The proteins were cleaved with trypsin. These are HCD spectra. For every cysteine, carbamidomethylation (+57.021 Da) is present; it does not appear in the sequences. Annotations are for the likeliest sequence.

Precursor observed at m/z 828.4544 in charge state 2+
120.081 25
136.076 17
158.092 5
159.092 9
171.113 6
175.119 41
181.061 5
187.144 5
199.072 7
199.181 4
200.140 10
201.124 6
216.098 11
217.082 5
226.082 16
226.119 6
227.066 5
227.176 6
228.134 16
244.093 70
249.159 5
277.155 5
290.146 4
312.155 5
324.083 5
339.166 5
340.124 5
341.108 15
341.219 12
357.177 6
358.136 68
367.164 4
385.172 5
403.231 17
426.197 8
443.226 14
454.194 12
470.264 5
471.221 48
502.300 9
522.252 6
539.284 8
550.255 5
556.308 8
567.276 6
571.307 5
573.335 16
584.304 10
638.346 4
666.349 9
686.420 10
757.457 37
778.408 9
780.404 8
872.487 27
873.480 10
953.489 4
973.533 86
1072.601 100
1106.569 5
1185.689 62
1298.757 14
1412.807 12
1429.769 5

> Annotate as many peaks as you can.
y1 +R (175.119), y2 +D (290.146), y3 +L (403.231), y4 +V (502.300), y5 +A (573.335), y6 +I (686.420), y7 +A (757.457), y8 +D (872.487), y9 +T (973.533), y10 +V (1072.601), y11 +L (1185.689), y13 +NL (1412.807), b2 +NE (244.093), b3 +N (358.136), b4 +L (471.221), b5 +L (584.304), y1-NH3 (158.092), y5-NH3 (556.308), b2-H2O (226.082), b2-NH3 (227.066), b3-H2O (340.124), b3-NH3 (341.108), b4-NH3 (454.194), b5-NH3 (567.276), b6-NH3 (666.349), a2 (216.098), a4 (443.226), int AV (171.113), int TD-H2O (199.072), int LL-CO (199.181), int NL-CO (200.140), int VT (201.124), int TD (217.082), int LL (227.176), int NL (228.134), int ENL-H2O (339.166), int NLL (341.219), int ENL (357.177), int ENLL (470.264)

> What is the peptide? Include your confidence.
{"NENLLVTDAIAVLDR": "secure, 99%"}

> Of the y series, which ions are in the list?
y1, y2, y3, y4, y5, y6, y7, y8, y9, y10, y11 and y13.

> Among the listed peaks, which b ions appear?
b2, b3, b4 and b5.

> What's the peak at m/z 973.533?
The ion observed at m/z 973.533 is y9. It represents the last 9 residues (TDAIAVLDR), charge 1+.

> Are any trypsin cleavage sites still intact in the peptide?
Zero missed sites.